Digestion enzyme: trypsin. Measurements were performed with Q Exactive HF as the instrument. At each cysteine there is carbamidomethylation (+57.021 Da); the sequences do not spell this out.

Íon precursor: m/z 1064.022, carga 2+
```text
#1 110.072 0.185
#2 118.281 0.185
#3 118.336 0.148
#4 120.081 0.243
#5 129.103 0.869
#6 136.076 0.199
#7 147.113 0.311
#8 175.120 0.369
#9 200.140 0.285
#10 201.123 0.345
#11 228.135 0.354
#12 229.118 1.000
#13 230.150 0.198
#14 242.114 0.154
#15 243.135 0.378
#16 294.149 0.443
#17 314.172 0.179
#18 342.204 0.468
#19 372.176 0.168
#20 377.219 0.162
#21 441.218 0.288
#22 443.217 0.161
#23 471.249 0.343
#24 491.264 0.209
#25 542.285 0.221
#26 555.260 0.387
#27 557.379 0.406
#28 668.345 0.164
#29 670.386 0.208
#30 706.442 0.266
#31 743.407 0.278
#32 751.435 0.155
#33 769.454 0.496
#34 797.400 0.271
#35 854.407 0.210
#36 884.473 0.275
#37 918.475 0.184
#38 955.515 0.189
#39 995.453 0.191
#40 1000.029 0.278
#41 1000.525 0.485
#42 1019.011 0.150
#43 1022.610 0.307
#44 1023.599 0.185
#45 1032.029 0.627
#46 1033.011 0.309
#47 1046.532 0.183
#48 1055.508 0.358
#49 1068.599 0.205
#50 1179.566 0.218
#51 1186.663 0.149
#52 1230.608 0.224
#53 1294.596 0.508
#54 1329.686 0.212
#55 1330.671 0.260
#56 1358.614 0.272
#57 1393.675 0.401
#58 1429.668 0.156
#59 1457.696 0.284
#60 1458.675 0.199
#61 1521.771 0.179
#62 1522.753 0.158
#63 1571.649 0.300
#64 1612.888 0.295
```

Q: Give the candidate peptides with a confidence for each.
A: VELEAKVDALM[Oxidation]DEINFM[Oxidation]K
P(correct): 99%
Also possible: -

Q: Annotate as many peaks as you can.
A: 120.081 -> F immonium, 129.103 -> y1-H2O, 147.113 -> y1, 201.123 -> a2, 229.118 -> b2, 230.150 -> y2-CH4SO, 294.149 -> y2, 314.172 -> LEA internal, 342.204 -> b3, 372.176 -> ELE internal, 377.219 -> y3-CH4SO, 441.218 -> y3, 443.217 -> ELEA internal, 471.249 -> b4, 491.264 -> y4-CH4SO, 542.285 -> b5, 555.260 -> y4, 668.345 -> y5, 670.386 -> b6, 751.435 -> b7-H2O, 769.454 -> b7, 797.400 -> y6, 884.473 -> b8, 955.515 -> b9, 995.453 -> y8-CH4SO, 1032.029 -> p-CH4SO 2+, 1055.508 -> p-NH3 2+, 1068.599 -> b10, 1330.671 -> b12, 1358.614 -> y11, 1393.675 -> y12-CH4SO, 1457.696 -> y12, 1521.771 -> y13-CH4SO

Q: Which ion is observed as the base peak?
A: m/z 229.118, ion b2, the first 2 residues (VE), charge 1+.

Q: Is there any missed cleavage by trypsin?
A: 1 (after K6).

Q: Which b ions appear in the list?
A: b2, b3, b4, b5, b6, b7, b8, b9, b10 and b12.